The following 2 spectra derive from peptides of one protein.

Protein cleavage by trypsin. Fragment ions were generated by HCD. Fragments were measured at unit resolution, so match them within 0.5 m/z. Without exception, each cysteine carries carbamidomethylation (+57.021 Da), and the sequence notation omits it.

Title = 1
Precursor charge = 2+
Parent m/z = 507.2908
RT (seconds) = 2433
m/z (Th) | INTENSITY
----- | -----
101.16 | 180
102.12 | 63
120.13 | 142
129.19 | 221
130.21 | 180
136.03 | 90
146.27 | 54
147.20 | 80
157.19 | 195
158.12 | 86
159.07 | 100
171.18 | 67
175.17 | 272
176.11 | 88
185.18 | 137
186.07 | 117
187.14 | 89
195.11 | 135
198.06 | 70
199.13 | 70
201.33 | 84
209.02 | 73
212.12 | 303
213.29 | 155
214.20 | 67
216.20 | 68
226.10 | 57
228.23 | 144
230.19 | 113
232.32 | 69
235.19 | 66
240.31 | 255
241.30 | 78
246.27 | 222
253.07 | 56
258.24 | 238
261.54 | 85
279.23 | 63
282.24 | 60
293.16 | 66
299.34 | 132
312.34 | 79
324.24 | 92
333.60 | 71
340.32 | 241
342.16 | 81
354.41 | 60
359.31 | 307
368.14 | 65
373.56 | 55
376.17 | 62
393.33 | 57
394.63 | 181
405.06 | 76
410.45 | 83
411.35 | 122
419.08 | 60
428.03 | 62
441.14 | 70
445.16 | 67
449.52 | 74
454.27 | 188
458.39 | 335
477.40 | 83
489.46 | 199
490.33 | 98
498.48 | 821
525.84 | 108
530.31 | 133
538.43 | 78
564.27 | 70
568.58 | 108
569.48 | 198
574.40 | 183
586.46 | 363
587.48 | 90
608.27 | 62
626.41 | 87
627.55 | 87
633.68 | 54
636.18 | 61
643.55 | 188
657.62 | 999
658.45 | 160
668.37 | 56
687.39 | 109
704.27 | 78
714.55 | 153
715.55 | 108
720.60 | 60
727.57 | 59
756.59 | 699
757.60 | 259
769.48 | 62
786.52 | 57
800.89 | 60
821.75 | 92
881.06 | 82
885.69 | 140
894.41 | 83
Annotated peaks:
y1 +R: 175.17
y2 +A: 246.27
y3 +L: 359.31
y4 +V: 458.39
y5 +Q: 586.46
y6 +A: 657.62
y7 +V: 756.59
y8 +E: 885.69
b2 +QE: 258.24
y1-H2O: 157.19
y2-H2O: 228.23
y5-NH3: 569.48
b3-NH3: 340.32
b5-H2O: 538.43
a1: 101.16
a2: 230.19
parent-H2O++: 498.48
y5 isotope: 587.48
y6 isotope: 658.45
y7 isotope: 757.60
What it could be:
- QEVAQVLAR | 99%

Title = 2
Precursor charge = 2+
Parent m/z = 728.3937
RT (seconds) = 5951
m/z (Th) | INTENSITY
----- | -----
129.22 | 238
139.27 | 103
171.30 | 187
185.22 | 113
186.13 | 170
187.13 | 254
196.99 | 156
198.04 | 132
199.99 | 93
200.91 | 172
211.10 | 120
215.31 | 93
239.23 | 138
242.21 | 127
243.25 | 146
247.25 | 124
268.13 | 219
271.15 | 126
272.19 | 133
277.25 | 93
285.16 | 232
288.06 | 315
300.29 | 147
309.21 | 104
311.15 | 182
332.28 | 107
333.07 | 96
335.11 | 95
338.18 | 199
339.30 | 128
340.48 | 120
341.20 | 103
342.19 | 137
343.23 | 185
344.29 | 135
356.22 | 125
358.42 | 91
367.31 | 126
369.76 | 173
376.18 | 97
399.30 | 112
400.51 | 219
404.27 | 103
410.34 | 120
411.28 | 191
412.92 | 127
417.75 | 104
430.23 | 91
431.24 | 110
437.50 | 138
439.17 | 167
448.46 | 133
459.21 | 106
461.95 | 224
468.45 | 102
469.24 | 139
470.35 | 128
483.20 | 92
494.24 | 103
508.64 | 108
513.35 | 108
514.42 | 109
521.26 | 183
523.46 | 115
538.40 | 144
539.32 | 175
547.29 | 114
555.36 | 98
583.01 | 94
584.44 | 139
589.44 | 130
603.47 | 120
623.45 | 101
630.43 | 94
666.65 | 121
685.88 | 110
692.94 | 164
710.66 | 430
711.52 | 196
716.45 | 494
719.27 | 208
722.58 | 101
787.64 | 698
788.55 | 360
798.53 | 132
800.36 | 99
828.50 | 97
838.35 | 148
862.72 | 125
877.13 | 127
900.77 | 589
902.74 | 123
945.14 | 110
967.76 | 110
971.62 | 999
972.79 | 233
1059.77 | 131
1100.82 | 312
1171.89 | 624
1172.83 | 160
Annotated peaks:
y2 +LR: 288.06
y6: 716.45
y7 +A: 787.64
y8 +L: 900.77
y9 +A: 971.62
y10 +E: 1100.82
y11 +A: 1171.89
b2 +QG: 186.13
b3 +V: 285.16
b4 +A: 356.22
b3-NH3: 268.13
b4-H2O: 338.18
b5-NH3: 468.45
b6-H2O: 538.40
b6-NH3: 539.32
b8-H2O: 722.58
y7 isotope: 788.55
y9 isotope: 972.79
y11 isotope: 1172.83
What it could be:
- QGVAEALAGLEELR | 99%

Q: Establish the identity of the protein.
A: SLH domain-containing protein (DR_0115, Q9RY36).

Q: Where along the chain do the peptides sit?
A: QEVAQVLAR (120-128), QGVAEALAGLEELR (148-161).

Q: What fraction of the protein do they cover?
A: 8% of the sequence (23 out of 296 residues).